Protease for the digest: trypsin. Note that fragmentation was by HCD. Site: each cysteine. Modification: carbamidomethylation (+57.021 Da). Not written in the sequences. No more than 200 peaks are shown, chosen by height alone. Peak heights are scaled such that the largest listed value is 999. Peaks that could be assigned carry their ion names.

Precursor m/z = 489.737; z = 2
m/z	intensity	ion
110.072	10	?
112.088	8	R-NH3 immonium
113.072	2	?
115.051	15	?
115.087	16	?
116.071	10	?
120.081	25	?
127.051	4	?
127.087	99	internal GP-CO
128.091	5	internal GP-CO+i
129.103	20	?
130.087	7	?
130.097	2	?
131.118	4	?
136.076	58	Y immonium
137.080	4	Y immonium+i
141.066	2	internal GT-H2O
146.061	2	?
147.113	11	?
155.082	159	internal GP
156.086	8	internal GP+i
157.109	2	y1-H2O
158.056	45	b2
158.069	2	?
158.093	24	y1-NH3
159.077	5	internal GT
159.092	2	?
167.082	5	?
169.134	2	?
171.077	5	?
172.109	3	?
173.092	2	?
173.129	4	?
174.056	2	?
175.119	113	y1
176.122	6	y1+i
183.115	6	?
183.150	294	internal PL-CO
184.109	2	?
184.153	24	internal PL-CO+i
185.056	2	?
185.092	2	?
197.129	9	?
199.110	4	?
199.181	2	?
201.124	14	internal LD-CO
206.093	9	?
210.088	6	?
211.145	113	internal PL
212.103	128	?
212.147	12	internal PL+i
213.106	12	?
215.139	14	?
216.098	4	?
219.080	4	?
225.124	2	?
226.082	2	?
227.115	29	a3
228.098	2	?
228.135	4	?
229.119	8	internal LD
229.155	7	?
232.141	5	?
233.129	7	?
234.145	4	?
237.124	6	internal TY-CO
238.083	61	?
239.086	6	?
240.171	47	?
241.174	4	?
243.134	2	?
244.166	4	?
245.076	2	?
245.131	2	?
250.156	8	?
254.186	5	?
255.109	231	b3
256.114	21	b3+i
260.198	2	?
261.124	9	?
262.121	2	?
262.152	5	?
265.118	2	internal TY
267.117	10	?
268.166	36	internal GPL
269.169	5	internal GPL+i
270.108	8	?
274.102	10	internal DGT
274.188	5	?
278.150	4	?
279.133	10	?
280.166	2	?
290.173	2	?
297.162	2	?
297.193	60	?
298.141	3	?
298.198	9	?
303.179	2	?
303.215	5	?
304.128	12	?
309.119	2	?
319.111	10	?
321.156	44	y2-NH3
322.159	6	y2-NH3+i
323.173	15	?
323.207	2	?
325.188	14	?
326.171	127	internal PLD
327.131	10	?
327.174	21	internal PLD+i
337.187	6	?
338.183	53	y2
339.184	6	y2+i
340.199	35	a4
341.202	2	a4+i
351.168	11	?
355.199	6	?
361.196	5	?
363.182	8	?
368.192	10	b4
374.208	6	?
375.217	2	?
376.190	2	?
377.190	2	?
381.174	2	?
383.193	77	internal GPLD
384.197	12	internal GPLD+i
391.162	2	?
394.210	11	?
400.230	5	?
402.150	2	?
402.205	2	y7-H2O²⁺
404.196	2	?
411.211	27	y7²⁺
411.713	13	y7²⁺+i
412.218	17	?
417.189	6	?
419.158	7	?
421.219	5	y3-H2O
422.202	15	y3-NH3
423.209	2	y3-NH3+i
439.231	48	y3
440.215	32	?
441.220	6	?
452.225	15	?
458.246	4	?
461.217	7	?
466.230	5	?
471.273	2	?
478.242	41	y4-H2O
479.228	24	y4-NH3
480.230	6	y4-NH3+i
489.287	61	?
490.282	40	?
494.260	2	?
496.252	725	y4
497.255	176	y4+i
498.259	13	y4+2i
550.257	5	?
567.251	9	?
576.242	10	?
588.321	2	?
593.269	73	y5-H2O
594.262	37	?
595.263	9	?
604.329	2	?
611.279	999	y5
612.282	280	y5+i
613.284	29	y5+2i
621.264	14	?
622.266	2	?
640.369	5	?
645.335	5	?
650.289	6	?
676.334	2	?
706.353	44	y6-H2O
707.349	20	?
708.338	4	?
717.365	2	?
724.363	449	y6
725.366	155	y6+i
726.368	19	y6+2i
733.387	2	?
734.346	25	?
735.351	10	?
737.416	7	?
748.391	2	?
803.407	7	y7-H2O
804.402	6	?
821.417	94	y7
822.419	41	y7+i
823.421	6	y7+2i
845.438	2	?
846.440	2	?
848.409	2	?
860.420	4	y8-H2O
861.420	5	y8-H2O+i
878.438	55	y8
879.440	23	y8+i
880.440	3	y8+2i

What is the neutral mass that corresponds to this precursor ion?
First m/z − 1.00728, then × 2: 977.459 Da.

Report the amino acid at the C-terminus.
R, arginine.

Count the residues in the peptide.
The peptide has 9 residues.

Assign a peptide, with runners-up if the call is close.
1) (+43.01)-GGPLDGTYR	0.99

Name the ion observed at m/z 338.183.
At m/z 338.183 the ion is y2, which denotes the last 2 residues (YR), charge 1+.

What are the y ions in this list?
y1, y2, y3, y4, y5, y6, y7 and y8.

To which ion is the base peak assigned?
m/z 611.279 is due to y5, that is, the last 5 residues (DGTYR), charge 1+.